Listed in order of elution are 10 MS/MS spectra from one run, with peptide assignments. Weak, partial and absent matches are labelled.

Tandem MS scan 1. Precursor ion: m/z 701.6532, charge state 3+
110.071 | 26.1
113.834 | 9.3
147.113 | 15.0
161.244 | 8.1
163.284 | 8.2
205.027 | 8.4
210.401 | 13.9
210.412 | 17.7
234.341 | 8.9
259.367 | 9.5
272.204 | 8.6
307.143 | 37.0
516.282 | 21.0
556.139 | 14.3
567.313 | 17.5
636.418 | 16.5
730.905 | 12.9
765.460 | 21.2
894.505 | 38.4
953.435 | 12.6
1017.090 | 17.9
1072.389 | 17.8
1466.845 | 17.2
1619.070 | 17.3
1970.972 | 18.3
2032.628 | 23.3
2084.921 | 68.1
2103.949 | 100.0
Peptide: [Carbamidomethyl]-RIVPIEEHTQC[Carbamidomethyl]TC[Carbamidomethyl]DC[Carbamidomethyl]K [0.35]
Matched peaks: y1 at 147.113, y2 at 307.143, y8 at 1072.389, b5 at 636.418, b6 at 765.460, b7 at 894.505, b8(2+) at 516.282, imm H at 110.071

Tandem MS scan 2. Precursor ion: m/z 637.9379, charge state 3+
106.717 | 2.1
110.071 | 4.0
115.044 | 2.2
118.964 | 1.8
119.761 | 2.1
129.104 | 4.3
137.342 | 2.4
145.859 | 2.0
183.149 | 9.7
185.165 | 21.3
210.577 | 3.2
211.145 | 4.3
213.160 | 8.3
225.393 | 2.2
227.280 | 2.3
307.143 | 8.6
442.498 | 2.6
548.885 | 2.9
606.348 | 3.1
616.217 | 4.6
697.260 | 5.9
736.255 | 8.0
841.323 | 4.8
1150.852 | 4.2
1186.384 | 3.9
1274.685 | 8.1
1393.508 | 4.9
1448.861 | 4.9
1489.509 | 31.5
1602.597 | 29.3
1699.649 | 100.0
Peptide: IVPIEEHTQC[Carbamidomethyl]TC[Carbamidomethyl]DC[Carbamidomethyl]K and a sodium ion in place of a proton (+21.982 Da), position not fixed by the fragments [0.40]
Matched peaks: y2 at 307.143, y9(2+) at 616.217, y11 at 1489.509, y12 at 1602.597, y13 at 1699.649, b2 at 213.160, y1-H2O at 129.104, y11-H2O(2+) at 736.255, y13-H2O(2+) at 841.323, a2 at 185.165, internal-PI-CO at 183.149, internal-PI at 211.145, imm H at 110.071

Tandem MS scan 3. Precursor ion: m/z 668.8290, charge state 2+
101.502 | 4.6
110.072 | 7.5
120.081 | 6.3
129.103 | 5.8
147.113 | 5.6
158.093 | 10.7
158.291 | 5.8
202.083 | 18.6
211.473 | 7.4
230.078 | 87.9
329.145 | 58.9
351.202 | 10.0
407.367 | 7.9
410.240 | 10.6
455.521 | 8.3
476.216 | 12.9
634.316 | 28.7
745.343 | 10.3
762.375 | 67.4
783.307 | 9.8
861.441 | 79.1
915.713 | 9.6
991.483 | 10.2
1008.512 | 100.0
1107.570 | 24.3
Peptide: [Carbamidomethyl]-GDVFVQTEQTR [0.70] / GD[Carbamidomethyl]VFVQTEQTR [0.05]
The peaks do not settle the modification site.
Matched peaks (first sequence): y5 at 634.316, y6 at 762.375, y7 at 861.441, y8 at 1008.512, y9 at 1107.570, b2 at 230.078, b3 at 329.145, b4 at 476.216, y1-NH3 at 158.093, y6-NH3 at 745.343, y8-NH3 at 991.483, a2 at 202.083, imm F at 120.081

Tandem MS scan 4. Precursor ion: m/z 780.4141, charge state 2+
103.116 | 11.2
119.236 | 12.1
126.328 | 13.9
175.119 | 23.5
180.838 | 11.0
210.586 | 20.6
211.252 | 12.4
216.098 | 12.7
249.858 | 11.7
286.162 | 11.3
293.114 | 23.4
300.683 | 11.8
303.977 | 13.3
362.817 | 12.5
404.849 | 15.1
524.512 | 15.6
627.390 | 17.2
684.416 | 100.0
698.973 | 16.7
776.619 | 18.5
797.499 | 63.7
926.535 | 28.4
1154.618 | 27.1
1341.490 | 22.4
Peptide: EYLNNELGPAVK[Carbamidomethyl]R [0.70]
Matched peaks: y1 at 175.119, y5 at 627.390, y6 at 684.416, y7 at 797.499, y8 at 926.535, y10 at 1154.618, b2 at 293.114

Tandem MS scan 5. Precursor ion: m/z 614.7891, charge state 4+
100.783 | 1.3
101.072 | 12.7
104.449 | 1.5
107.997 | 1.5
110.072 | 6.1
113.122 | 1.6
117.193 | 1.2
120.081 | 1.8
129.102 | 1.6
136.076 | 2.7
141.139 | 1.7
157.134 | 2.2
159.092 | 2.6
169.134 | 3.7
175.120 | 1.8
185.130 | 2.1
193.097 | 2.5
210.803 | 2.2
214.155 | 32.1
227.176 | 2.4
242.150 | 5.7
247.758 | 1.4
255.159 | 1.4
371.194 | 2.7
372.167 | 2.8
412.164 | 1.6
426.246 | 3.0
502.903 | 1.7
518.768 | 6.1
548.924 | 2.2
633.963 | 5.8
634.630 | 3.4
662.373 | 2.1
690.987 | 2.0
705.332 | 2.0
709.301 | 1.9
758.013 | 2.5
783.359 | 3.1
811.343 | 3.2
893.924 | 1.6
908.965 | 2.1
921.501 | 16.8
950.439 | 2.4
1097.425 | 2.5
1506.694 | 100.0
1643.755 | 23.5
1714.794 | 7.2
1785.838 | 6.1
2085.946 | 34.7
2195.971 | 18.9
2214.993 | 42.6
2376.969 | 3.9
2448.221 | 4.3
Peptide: [Carbamidomethyl]-ALEWNAAHPEEDDGGQPRPPGR [0.60] / ALE[Carbamidomethyl]WNAAHPEEDDGGQPRPPGR [0.05]
The peaks do not settle the modification site.
Matched peaks (first sequence): y1 at 175.120, y4 at 426.246, y9 at 921.501, y10(2+) at 518.768, y13(2+) at 705.332, y14 at 1506.694, y14(3+) at 502.903, y15 at 1643.755, y16 at 1714.794, y17 at 1785.838, y18(3+) at 633.963, y19 at 2085.946, y20 at 2214.993, b2 at 242.150, b3 at 371.194, y6-NH3 at 662.373, a1 at 101.072, a2 at 214.155, internal-WNA at 372.167, imm H at 110.072, imm W at 159.092

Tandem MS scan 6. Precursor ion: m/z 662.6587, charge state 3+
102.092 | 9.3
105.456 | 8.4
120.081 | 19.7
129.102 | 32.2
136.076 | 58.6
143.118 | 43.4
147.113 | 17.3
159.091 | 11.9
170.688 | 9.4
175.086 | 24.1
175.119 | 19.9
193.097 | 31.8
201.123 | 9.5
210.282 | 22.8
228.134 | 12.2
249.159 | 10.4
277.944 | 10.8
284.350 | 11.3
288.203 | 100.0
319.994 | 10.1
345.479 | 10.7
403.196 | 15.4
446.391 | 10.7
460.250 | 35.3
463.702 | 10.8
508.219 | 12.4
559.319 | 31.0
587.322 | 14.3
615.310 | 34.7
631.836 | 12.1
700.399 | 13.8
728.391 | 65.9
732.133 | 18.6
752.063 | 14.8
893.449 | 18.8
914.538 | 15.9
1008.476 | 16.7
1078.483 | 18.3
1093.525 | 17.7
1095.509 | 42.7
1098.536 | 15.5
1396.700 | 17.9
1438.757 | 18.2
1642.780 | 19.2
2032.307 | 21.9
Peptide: none found

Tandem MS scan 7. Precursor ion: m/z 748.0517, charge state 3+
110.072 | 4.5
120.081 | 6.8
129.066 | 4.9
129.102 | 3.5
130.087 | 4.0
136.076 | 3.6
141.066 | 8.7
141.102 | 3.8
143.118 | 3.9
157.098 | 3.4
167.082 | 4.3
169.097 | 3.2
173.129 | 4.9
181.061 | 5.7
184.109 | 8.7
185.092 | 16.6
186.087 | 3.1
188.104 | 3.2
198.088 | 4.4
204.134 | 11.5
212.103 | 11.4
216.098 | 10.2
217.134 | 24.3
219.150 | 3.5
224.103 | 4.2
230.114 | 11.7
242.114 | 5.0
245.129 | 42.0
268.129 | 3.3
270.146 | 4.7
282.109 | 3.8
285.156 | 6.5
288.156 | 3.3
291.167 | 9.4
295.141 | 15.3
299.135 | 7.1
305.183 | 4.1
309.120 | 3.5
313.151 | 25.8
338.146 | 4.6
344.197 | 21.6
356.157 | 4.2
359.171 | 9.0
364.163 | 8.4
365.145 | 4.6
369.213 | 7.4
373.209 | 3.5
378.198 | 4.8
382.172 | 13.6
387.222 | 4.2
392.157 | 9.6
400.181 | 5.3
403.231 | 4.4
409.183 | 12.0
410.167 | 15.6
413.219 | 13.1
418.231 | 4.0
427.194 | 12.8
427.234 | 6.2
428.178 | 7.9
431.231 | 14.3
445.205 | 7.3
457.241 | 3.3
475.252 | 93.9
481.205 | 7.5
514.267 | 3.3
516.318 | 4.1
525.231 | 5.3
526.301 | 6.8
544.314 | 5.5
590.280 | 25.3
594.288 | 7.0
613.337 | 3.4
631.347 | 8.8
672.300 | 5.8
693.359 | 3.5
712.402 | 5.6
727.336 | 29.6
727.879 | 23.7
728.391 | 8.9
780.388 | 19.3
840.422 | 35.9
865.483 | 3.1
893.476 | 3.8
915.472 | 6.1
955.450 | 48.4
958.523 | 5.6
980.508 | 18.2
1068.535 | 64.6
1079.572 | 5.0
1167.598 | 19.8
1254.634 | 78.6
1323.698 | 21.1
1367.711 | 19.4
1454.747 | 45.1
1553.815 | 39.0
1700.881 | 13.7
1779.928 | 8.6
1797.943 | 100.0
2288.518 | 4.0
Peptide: no peptide assigned

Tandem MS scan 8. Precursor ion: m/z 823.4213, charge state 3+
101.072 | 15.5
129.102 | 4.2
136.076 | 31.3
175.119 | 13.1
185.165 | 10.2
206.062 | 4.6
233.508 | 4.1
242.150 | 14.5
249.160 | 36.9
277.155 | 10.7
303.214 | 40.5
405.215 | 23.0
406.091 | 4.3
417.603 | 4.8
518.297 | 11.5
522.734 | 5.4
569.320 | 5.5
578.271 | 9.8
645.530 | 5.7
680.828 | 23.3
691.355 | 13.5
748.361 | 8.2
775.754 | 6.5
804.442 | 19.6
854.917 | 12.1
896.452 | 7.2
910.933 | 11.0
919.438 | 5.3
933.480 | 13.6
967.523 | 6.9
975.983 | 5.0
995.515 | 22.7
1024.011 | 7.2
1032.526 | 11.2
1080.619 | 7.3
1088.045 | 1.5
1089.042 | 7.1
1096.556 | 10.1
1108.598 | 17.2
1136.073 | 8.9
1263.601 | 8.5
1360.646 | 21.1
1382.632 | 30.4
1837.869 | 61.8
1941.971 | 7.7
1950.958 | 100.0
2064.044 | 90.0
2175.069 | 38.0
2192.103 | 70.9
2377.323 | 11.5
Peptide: YLQLIENVIPSNEELIC[Carbamidomethyl]DKR and a sodium ion in place of a proton (+21.982 Da), position not fixed by the fragments [0.90]
Matched peaks: y1 at 175.119, y2 at 303.214, y4 at 578.271, y5 at 691.355, y6 at 804.442, y7 at 933.480, y10 at 1263.601, y11 at 1360.646, y11(2+) at 680.828, y15 at 1837.869, y15(2+) at 919.438, y16 at 1950.958, y16(2+) at 975.983, y17 at 2064.044, y17(2+) at 1032.526, y18 at 2192.103, y18(2+) at 1096.556, b2 at 277.155, b3 at 405.215, b4 at 518.297, b7 at 896.452, b8 at 995.515, b9 at 1108.598, y15-NH3(2+) at 910.933, y17-NH3(2+) at 1024.011, y18-NH3 at 2175.069, y18-NH3(2+) at 1088.045, a2 at 249.160, a8 at 967.523, internal-LQ at 242.150, imm Q at 101.072, imm Y at 136.076

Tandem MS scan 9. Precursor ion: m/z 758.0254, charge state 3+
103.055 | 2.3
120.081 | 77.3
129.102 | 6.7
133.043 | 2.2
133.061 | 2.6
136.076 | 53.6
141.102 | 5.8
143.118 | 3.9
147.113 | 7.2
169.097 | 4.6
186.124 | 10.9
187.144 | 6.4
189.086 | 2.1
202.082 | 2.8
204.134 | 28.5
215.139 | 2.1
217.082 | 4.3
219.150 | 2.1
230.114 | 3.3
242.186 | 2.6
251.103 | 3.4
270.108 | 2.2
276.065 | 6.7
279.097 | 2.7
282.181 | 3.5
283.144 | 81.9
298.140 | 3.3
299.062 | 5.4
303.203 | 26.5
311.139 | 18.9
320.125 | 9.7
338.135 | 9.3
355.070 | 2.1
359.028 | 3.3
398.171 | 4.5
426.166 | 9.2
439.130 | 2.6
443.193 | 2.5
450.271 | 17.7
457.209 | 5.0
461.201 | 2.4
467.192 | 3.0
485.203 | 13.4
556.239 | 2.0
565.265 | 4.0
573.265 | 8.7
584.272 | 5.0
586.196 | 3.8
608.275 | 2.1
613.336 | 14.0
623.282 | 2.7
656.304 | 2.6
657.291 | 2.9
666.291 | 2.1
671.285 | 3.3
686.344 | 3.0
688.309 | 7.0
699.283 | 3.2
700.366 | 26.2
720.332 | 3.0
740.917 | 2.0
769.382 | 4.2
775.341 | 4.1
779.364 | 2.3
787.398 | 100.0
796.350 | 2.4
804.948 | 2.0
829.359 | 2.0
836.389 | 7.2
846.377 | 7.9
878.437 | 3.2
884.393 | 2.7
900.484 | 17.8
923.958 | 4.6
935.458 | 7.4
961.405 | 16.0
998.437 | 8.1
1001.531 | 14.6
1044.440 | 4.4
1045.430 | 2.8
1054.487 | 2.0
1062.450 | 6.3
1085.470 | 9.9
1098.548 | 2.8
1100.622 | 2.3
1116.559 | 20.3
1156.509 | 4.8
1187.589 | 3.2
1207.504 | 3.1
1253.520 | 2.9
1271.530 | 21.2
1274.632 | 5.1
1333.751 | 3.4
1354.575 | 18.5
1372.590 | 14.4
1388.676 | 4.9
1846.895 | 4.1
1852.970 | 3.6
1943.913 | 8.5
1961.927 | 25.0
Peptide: FYDC[Carbamidomethyl]LK[Carbamidomethyl]NSADTISSYFVGK [0.90]
Formula: C102H150N24O33S | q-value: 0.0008 | Order taken from the database: F1-Y2
Matched peaks: y1 at 147.113, y2 at 204.134, y3 at 303.203, y4 at 450.271, y5 at 613.336, y6 at 700.366, y7 at 787.398, y8 at 900.484, y9 at 1001.531, y10 at 1116.559, y11 at 1187.589, y12 at 1274.632, y13 at 1388.676, y16 at 1846.895, y16(2+) at 923.958, y17 at 1961.927, b2 at 311.139, b3 at 426.166, b4 at 586.196, b5 at 699.283, b6 at 884.393, b7 at 998.437, b8 at 1085.470, b9 at 1156.509, b10 at 1271.530, b11 at 1372.590, y1-H2O at 129.102, y2-H2O at 186.124, y7-H2O at 769.382, y10-H2O at 1098.548, y17-H2O at 1943.913, b10-H2O at 1253.520, b11-H2O at 1354.575, a2 at 283.144, a3 at 398.171, a5 at 671.285, internal-TI-CO at 187.144, internal-DT-CO at 189.086, internal-NS at 202.082, internal-TI at 215.139, internal-DT at 217.082, internal-SY at 251.103, internal-DC[Carbamidomethyl] at 276.065, internal-YD at 279.097, internal-SSY-H2O at 320.125, internal-SSY at 338.135, internal-YDC[Carbamidomethyl] at 439.130, internal-SSYF at 485.203, imm F at 120.081, imm C(cam) at 133.043, imm Y at 136.076

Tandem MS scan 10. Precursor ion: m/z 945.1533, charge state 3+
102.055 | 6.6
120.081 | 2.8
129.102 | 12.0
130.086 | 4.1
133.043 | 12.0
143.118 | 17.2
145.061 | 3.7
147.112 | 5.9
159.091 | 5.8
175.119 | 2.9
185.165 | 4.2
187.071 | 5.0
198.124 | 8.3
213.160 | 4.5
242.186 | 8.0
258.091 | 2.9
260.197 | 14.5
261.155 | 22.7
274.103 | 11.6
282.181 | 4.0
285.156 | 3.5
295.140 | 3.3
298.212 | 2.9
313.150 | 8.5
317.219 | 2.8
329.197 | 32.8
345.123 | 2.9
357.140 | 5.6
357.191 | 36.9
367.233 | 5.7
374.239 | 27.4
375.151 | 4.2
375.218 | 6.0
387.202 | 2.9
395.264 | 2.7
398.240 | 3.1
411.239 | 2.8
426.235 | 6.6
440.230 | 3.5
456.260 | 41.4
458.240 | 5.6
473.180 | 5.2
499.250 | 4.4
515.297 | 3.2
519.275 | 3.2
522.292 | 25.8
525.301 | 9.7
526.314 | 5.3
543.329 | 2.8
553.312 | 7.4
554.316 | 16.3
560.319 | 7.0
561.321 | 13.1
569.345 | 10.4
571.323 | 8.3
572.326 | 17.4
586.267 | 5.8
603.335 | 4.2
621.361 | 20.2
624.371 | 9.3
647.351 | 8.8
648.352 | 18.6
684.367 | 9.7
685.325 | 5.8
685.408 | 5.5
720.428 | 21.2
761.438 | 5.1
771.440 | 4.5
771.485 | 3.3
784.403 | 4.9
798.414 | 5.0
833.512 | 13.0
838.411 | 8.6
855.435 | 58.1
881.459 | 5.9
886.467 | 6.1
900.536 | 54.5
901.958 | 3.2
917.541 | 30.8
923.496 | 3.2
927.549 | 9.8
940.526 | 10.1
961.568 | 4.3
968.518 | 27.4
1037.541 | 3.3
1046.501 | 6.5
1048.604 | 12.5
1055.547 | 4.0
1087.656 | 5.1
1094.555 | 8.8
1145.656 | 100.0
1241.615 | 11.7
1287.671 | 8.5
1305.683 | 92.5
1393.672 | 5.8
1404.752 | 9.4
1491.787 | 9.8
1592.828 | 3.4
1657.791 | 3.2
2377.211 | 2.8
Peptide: [Carbamidomethyl]-LWVLDNGISGETSVC[Carbamidomethyl]PSQIVVFDLK [0.75]
Matched peaks: y1 at 147.112, y2 at 260.197, y4 at 522.292, y5 at 621.361, y6 at 720.428, y7 at 833.512, y8 at 961.568, y9 at 1048.604, y10 at 1145.656, y11 at 1305.683, y12 at 1404.752, y13 at 1491.787, y14 at 1592.828, b2 at 357.191, b3 at 456.260, b4 at 569.345, b5 at 684.367, b6 at 798.414, b7 at 855.435, b8 at 968.518, b9 at 1055.547, b11 at 1241.615, y1-H2O at 129.102, y1-NH3 at 130.086, y2-H2O at 242.186, y11-H2O at 1287.671, b7-NH3 at 838.411, b9-H2O at 1037.541, b10-H2O at 1094.555, a1 at 143.118, a2 at 329.197, a8 at 940.526, internal-SG at 145.061, internal-VL-CO at 185.165, internal-GE at 187.071, internal-VL at 213.160, internal-C[Carbamidomethyl]P at 258.091, internal-SGE at 274.103, internal-NGI at 285.156, internal-PSQ-H2O at 295.140, internal-PSQ at 313.150, internal-C[Carbamidomethyl]PS at 345.123, internal-SGET at 375.151, internal-PSQI at 426.235, internal-C[Carbamidomethyl]PSQ at 473.180, internal-PSQIV at 525.301, internal-PSQIVV at 624.371, imm E at 102.055, imm F at 120.081, imm C(cam) at 133.043, imm W at 159.091

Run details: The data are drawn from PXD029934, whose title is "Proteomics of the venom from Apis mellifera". The analysed material came from Apis mellifera. The proteins underwent trypsin digestion. Spectra were acquired on Q Exactive HF-X.